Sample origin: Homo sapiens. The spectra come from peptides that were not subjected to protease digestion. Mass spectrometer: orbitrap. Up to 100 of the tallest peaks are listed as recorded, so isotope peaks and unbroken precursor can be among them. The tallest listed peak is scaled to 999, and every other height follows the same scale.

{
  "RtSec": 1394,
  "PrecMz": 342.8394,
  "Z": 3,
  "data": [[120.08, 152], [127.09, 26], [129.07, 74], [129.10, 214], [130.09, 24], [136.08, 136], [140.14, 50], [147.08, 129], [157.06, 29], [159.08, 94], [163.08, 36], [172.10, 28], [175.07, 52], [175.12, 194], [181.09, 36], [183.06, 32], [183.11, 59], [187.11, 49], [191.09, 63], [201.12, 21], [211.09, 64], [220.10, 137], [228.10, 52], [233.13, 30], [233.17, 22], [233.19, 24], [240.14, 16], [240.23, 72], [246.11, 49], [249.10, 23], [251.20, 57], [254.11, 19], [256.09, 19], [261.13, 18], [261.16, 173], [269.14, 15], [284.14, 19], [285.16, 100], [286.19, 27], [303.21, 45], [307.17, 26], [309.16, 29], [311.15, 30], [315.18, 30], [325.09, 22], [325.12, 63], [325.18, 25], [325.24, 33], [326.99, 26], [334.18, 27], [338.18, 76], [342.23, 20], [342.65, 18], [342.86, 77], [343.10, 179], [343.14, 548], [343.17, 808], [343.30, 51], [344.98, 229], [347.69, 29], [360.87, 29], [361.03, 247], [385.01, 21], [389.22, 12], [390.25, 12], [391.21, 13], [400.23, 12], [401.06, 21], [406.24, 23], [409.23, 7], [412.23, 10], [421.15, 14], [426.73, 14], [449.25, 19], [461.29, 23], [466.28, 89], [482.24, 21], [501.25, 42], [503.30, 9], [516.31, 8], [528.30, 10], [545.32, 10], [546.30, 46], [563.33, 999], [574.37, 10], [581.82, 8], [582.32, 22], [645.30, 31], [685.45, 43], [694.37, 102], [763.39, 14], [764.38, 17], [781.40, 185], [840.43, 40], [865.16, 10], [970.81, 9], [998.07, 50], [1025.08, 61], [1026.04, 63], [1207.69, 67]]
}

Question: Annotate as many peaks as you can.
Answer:
ion	m/z
y4	563.33
y1	175.12
y6	781.40
immonium Y	136.08
a2	147.08
y5	694.37
int SA	159.08
y3	466.28
b3-H2O	228.10
b2	175.07
b3	246.11
y4-NH3	546.30
y2	303.21
int PY-CO	233.13
b2-H2O	157.06
y5 2+	347.69
y2-NH3	286.19
y3-NH3	449.25
int PY	261.13
y6-NH3	764.38
y6-H2O	763.39
y7 2+	426.73
y6 2+	391.21
int PYK	389.22
y4-H2O	545.32

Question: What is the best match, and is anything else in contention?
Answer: SSASMPYKR
Conf.: 0.99
Could also be: none

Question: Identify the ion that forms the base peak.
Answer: m/z 563.33 corresponds to y4, i.e. the last 4 residues (PYKR), charge 1+.

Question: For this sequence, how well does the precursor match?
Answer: Using the theoretical m/z of 342.8394, one obtains an error of 0.0 ppm.